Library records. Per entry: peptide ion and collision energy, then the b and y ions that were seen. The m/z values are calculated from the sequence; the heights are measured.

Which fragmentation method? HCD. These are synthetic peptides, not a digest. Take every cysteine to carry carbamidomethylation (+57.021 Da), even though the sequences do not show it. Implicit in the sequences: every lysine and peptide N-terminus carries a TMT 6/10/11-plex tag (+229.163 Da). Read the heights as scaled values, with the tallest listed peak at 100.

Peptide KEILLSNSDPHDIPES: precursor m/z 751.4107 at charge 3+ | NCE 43
106.050 2 y1
235.092 4 y2
294.218 7 b1++
332.145 40 y3
358.739 72 b2++
415.281 71 b3++
445.229 4 y4
471.823 97 b4++
528.365 57 b5++
571.881 33 b6++
587.428 10 b1
628.903 27 b7++
672.419 19 b8++
716.471 20 b2
729.932 100 b9++
829.555 13 b3
942.639 17 b4
1055.723 8 b5
1142.755 2 b6
1256.798 2 b7
1458.857 3 b9

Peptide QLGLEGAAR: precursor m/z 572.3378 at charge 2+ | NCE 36
175.119 99 y1
246.156 6 y2
317.193 2 y3
358.229 100 b1
374.215 86 y4
471.313 42 b2
503.257 10 y5
528.334 53 b3
616.341 8 y6
641.418 55 b4
673.363 62 y7
770.461 62 b5
786.447 85 y8
827.482 61 b6
898.520 62 b7
969.557 35 b8

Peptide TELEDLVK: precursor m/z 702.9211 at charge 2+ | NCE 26
331.218 17 b1
376.276 52 y1
460.260 36 b2
475.344 17 y2
573.345 18 b3
588.428 89 y3
817.414 100 b5
832.498 20 y5
930.498 25 b6
945.582 26 y6
1029.567 36 b7
1074.624 16 y7

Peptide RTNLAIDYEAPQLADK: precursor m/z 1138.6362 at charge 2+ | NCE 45
376.276 100 y1
386.271 22 b1
487.319 10 b2
491.303 17 y2
562.340 17 y3
601.362 16 b3
653.354 8 b9++
675.424 12 y4
714.446 10 b4
785.483 19 b5
898.567 14 b6
900.535 15 y6
971.572 8 y7
1013.594 78 b7
1305.700 12 b9